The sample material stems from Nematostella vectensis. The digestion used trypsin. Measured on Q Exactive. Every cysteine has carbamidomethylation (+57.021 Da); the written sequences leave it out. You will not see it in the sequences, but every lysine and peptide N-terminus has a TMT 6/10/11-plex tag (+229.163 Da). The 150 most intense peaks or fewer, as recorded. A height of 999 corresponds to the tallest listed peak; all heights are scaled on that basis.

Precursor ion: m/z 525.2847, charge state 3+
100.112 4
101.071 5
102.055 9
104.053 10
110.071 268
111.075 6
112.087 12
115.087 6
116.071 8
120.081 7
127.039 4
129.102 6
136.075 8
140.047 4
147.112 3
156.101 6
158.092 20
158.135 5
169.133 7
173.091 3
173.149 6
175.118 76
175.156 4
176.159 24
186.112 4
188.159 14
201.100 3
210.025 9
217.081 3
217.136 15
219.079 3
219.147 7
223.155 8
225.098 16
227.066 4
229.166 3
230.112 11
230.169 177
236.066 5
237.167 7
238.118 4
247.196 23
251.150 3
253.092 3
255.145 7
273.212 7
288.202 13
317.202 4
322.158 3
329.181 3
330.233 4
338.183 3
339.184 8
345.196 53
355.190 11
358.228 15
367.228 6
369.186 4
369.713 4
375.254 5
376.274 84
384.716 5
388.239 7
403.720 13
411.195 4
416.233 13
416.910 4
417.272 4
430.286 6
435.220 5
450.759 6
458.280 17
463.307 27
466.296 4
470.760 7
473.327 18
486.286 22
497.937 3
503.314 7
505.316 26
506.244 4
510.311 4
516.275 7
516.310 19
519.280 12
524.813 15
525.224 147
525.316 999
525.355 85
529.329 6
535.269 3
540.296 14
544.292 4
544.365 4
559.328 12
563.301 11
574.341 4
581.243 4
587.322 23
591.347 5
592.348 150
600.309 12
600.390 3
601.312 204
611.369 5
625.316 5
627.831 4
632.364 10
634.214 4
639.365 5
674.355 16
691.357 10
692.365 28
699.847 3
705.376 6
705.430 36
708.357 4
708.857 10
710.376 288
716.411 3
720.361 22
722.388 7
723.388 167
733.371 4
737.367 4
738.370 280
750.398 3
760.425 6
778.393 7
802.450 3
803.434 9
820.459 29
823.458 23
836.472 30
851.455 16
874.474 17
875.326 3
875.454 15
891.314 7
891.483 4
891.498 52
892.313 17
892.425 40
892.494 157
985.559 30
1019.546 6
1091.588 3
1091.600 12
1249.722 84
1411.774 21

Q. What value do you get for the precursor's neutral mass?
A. 1572.832 Da. Working: subtract the proton mass 1.00728 from the m/z, then multiply by 3.

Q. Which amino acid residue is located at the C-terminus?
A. Lysine (K)

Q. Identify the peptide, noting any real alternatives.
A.
1. QQDHIMSEK, 99%

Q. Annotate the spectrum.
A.
ion	m/z
a4	710.376
b4	738.370
immonium H	110.071
b3	601.312
intact tag	230.169
y4	723.388
y3	592.348
y1	376.274
y5	836.472
y2	505.316
a5	823.458
b2	486.286
b4-H2O	720.361
DH-CO internal	225.098
b5	851.455
b1	358.228
p-H2O³⁺	519.280
immonium M	104.053
immonium E	102.055
HI-CO internal	223.155
y4-H2O	705.376
immonium H M+1	111.075
immonium Q	101.071
y3-H2O	574.341
a1	330.233
HI internal	251.150
b7²⁺	535.269
DH internal	253.092
SE internal	217.081
MS internal	219.079

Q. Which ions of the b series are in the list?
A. b1, b2, b3, b4, b5 and b7.

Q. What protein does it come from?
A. cGMP-dependent protein kinase (NEMVEDRAFT_v1g244400, A7SCZ7), residues 393 to 401.

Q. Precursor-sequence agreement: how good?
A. Using the theoretical m/z of 525.2851, one obtains an error of -0.8 ppm.